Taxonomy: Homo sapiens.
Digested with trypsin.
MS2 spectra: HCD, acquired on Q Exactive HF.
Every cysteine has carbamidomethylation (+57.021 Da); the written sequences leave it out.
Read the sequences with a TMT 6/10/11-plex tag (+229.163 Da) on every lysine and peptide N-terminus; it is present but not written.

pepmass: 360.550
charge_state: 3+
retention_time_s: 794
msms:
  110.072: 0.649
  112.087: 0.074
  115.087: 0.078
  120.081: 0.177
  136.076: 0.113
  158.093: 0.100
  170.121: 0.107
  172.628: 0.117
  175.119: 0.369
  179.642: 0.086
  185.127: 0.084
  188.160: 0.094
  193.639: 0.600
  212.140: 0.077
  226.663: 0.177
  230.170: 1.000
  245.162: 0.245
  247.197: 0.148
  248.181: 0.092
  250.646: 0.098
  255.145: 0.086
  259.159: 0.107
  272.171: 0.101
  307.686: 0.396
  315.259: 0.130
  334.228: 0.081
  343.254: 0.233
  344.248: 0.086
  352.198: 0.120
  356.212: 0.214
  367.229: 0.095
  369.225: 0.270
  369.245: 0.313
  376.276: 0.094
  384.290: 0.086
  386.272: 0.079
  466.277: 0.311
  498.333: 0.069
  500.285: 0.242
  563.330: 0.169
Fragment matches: {"intact tag": 230.170, "b1++": 193.639, "b3++": 307.686, "y1": 175.119, "y4": 466.277, "y3": 369.225, "b2-NH3": 500.285, "b4++": 356.212, "y5": 563.330, "y3-NH3": 352.198, "b2++": 259.159, "y2": 272.171, "y1-NH3": 158.093, "b2-NH3++": 250.646, "y2-NH3": 255.145, "b1": 386.272, "immonium R-NH3": 112.087}
ID: RMPPPPR
Reliability: 99%
Chemical formula: C45[13C]4H83N14[15N]O10S | Share of listed intensity explained: 56% | Backbone bonds with an ion: 6 of 6 | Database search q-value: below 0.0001 | Protein: Serine/arginine repetitive matrix protein 1 (SRRM1, Q8IYB3) | Taxon: Homo sapiens | Measured neutral mass: 1078.628 Da | Order not shown by the fragments: none